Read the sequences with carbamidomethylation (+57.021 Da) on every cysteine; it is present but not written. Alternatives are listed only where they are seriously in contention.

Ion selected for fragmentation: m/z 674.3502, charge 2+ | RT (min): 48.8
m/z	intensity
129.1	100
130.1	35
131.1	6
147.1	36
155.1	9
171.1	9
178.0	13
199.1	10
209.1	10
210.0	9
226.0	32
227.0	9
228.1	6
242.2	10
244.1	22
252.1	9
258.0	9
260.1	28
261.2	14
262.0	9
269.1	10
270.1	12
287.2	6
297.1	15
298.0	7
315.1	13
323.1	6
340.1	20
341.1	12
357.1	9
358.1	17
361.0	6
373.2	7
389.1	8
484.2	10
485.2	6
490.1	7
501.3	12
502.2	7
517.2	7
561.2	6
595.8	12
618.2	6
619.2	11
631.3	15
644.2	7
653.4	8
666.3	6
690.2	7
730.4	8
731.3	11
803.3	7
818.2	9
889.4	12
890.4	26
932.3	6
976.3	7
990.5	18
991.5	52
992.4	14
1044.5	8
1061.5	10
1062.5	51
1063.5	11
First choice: (+43.01)-DKATCVEQILK - 80%
Ion assignments: y1 (147.1), y2 (260.1), y3 (373.2), y4 (501.3), y7 (889.4), y8 (990.5), y9 (1061.5), b2 (287.2), b3 (358.1), b5 (619.2), y1-H2O (129.1), y2-H2O (242.2), y4-NH3 (484.2), y9-NH3 (1044.5), b2-H2O (269.1), b2-NH3 (270.1), b3-H2O (340.1), a6 (690.2)

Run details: Proteolytic enzyme: trypsin. Fragmented by HCD. The fragment scans are low resolution (about ±0.5 m/z).